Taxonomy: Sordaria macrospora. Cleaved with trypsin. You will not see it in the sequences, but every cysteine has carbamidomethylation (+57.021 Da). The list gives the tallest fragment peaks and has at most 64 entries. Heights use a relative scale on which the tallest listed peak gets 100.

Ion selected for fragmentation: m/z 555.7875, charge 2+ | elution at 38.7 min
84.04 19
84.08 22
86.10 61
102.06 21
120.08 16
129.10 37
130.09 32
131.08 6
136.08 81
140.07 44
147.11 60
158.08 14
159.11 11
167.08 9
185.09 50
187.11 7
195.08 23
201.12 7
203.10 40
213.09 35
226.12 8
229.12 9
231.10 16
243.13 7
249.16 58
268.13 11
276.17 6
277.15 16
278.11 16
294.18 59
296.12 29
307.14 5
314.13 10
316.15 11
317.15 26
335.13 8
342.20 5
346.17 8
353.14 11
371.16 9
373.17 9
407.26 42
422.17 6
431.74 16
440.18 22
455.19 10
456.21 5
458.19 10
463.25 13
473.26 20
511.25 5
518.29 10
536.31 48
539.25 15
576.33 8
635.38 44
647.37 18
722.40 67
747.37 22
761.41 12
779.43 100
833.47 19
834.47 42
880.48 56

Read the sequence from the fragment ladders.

Taking the precursor at m/z 555.7875 with its charge of 2+, we get a neutral mass of 1109.560 Da.

y-ion series, C-terminus onward, starting at 19.018 (water plus a proton):
y1 147.11: +128.09 = K
y2 294.18: +147.07 = F
y3 407.26: +113.08 = L/I
y4 536.31: +129.05 = E
y5 635.38: +99.07 = V
y6 722.40: +87.02 = S
y7 779.43: +57.03 = G
y8 880.48: +101.05 = T
Intact peptide (MH+) less the final y ion: 230.09 = a gap, perhaps E + T

That gives (230.09 Da)TGSVELFK; these steps do not settle the rest. Each L may be isoleucine.

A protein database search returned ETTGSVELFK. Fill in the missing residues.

The gap of 230.09 is ET, calculated 230.090.
The whole peptide comes to 1109.560 Da, against 1109.560 measured.

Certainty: firm, 99%
Fragment annotation:
779.43,y7
722.40,y6
86.10,imm L/I
147.11,y1
294.18,y2
880.48,y8
536.31,y4
635.38,y5
407.26,y3
203.10,a2
129.10,y1-H2O
213.09,b2-H2O
130.09,y1-NH3
84.08,imm K-NH3
102.06,a1
84.04,imm E-H2O
277.15,y2-NH3
431.74,y8-H2O++
120.08,imm F
231.10,b2
761.41,y7-H2O
159.11,internal SV-CO
316.15,internal SVE
314.13,b3-H2O
458.19,b5-H2O
518.29,y4-H2O
229.12,internal VE
373.17,internal GSVE
371.16,b4-H2O
187.11,internal SV
243.13,internal EL
201.12,internal VE-CO
276.17,y2-H2O
342.20,internal VEL
Likely co-fragmented peptide: YLSVAIGASTK/2 at m/z 555.31, with y5 463.25, y6 576.33, b6 647.37, y9 833.47